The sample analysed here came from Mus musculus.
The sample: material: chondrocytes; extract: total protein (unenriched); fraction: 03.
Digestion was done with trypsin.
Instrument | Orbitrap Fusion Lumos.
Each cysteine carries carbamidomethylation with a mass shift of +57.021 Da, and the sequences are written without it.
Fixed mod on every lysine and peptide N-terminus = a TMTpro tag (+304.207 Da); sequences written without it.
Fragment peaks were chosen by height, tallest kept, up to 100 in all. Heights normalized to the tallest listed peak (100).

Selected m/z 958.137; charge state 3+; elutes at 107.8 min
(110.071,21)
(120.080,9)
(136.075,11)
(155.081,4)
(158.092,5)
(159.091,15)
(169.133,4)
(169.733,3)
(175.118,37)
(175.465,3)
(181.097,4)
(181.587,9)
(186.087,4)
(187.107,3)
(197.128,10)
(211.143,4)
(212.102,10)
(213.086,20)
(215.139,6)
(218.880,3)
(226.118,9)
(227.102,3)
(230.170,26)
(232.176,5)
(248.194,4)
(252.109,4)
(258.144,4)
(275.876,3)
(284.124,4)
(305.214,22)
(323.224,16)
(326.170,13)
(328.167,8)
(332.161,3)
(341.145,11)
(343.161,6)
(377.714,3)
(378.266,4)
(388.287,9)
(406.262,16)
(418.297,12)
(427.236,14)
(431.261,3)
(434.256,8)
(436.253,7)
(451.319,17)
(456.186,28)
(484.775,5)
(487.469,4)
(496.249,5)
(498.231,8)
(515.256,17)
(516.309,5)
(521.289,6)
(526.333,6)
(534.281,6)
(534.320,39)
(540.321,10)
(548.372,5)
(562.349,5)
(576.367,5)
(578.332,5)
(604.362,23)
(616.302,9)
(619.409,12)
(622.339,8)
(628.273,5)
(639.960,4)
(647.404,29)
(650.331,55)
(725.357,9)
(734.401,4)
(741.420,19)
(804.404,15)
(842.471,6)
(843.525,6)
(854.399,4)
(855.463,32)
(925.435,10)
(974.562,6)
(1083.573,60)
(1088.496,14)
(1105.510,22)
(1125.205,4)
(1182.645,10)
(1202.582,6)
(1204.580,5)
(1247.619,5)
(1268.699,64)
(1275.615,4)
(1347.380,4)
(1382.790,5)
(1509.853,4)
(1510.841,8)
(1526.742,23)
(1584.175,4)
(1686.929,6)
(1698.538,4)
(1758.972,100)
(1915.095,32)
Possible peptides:
* ESEPGWDVAAPDLLYAEGTAAYSR	99%
PTMs: only the fixed ones; Calculated monoisotopic mass: 2871.3888 Da; Organism: Mus musculus; Neutral mass: 2871.389 Da; Termini: one end was not made by the enzyme; Stretches of unproven order: P4-G5, W6-D7, P11-L14, G18-A20, A21-S23
Peak labels:
136.075 Y immonium
158.092 y1-17
159.091 W immonium
175.118 y1
284.124 internal-EPG
305.214 intact tag
326.170 internal-PDL
406.262 a1
434.256 b1
456.186 internal-PGWD
496.249 y4
521.289 b2
622.339 a3
650.331 b3
725.357 y7
804.404 b5
854.399 y8
925.435 y9
1088.496 y10
1105.510 b7
1204.580 b8
1247.619 a9
1275.615 b9
1526.742 y14